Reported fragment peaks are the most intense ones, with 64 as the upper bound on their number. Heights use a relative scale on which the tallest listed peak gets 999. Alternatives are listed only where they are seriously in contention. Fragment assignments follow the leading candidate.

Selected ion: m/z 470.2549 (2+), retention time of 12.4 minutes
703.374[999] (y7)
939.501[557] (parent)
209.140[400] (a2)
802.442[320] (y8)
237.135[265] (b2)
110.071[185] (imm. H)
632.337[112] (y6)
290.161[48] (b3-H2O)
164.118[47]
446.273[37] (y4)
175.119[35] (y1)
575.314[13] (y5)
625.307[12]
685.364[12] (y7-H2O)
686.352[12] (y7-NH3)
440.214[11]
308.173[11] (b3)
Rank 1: HVAGETVAR [confident]
Modified residues: none; Formula: C39H66N14O13; Error: +2.0 ppm; Cleavages seen: 6 of 8; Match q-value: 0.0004; Taxon: Homo sapiens; Order taken from the database: T6-A8

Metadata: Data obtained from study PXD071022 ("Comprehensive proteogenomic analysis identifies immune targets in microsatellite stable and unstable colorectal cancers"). This one is from Homo sapiens. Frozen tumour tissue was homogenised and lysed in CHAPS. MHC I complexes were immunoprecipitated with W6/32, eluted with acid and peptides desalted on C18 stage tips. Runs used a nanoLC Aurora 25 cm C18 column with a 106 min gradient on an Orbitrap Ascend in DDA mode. The samples were not digested with a protease. MS instrument: Orbitrap Ascend.